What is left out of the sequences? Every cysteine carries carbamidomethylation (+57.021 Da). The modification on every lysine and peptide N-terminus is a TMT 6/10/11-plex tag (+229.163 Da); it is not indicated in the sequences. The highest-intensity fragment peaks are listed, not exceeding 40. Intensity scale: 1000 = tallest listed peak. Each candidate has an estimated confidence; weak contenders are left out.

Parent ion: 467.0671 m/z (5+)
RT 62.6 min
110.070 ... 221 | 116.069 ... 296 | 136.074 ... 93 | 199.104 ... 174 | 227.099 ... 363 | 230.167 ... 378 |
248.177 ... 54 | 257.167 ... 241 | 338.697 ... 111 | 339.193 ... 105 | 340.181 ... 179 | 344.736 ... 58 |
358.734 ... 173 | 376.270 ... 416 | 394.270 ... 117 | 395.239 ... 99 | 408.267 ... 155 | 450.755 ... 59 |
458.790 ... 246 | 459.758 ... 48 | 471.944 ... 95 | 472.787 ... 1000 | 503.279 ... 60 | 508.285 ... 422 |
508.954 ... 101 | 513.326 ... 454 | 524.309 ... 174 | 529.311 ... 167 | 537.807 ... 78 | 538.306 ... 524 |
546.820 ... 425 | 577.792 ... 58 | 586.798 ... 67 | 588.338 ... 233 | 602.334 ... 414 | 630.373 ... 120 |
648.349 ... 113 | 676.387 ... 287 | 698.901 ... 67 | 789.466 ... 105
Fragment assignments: 376.270 y1+, 513.326 y2+, 257.167 y2++, 676.387 y3+, 338.697 y3++, 789.466 y4+, 395.239 y4++, 459.758 y5++, 508.285 y6++, 339.193 y6+++, 358.734 b2++, 408.267 b3++, 472.787 b4++, 538.306 b5++, 602.334 b6++, 450.755 y5-H2O++, 199.104 int. PE-CO, 227.099 int. PE, 340.181 int. LPE, 110.070 H immonium, 136.074 Y immonium, 230.167 cleaved tag
Interpretation: EKVEMQLPELYHK
Confidence in the match: confident, 99%
Modified residues: only the fixed ones; Elemental formula: C98[13C]12H178N21[15N]3O28S; Intensity explained: 70%; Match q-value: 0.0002; Source protein: Voltage-gated potassium channel subunit beta-3 (Kcnab3, P97382); Position in protein: 109-121; Measured neutral mass: 2330.299 Da; Order not fixed by the main ion series: E1-K2

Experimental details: Taxonomy: Mus musculus. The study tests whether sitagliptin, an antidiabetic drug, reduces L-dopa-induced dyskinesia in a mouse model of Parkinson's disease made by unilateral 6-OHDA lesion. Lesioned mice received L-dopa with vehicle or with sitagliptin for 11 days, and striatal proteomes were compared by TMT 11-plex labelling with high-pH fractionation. Sample conditions: run type: fraction series; material: striatum; mixed conditions: vehicle + L-dopa and sitagliptin + L-dopa; fraction: fraction 07. The protein sample was treated with trypsin for digestion. Instrument used: Orbitrap Exploris 240. Fragmentation used: HCD.